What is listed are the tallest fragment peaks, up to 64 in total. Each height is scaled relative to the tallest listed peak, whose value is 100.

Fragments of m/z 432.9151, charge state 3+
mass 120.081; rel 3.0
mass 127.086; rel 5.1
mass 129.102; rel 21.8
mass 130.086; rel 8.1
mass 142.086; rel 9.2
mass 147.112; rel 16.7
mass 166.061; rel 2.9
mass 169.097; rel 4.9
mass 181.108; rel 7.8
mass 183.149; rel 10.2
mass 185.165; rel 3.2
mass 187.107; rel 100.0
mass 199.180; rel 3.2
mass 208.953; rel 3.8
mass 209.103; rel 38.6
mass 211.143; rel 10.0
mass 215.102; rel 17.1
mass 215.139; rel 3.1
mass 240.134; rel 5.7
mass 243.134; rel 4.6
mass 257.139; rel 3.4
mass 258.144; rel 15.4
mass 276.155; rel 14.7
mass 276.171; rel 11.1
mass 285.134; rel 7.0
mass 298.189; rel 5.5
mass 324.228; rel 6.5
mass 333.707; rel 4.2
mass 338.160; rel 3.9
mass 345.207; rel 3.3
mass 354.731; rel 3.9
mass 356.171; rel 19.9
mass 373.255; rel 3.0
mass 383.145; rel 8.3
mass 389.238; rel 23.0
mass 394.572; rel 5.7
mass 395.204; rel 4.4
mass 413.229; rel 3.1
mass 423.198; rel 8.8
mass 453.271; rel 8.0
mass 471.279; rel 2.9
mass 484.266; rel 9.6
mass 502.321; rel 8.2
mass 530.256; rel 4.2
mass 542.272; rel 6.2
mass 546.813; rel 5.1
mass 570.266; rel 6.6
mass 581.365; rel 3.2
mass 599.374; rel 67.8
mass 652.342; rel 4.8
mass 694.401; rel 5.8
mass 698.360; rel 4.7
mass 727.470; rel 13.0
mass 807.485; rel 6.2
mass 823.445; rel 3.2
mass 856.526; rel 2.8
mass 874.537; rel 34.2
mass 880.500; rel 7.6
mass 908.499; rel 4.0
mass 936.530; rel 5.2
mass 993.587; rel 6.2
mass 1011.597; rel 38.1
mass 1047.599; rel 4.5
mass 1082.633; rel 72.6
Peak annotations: 147.112 (y1+), 276.155 (y2+), 389.238 (y3+), 502.321 (y4+), 599.374 (y5+), 727.470 (y6+), 874.537 (y7+), 1011.597 (y8+), 1082.633 (y9+), 394.572 (y10+++), 215.102 (b2+), 423.198 (b4+), 570.266 (b5+), 698.360 (b6+), 908.499 (b8+), 129.102 (y1-H2O+), 130.086 (y1-NH3+), 581.365 (y5-H2O+), 856.526 (y7-H2O+), 993.587 (y8-H2O+), 187.107 (a2+), 258.144 (a3+), 395.204 (a4+), 542.272 (a5+), 880.500 (a8+), 181.108 (internal-AH-CO), 183.149 (internal-PI-CO), 209.103 (internal-AH), 211.143 (internal-PI), 215.139 (internal-IE-CO), 243.134 (internal-IE), 257.139 (internal-HF-CO), 276.171 (internal-FK), 285.134 (internal-HF), 324.228 (internal-PII), 356.171 (internal-AHF), 413.229 (internal-HFK), 453.271 (internal-PIIE), 484.266 (internal-AHFK), 120.081 (immonium F)
Match: DVAHFKPIIEK
Estimated confidence: high, 99%
Could also be: n/a
Chemical formula: C61H97N15O16 | Precursor mass error: -0.2 ppm | Matched intensity: 85% | Cleavages seen: 10 of 10 | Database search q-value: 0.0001 | Taxon: Staphylococcus aureus | Precursor neutral mass: 1295.723 Da

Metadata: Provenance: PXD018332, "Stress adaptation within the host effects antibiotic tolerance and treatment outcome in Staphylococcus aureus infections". Taxonomy: Staphylococcus aureus. Enzymatic digestion was performed using trypsin. Instrument of acquisition: Q Exactive.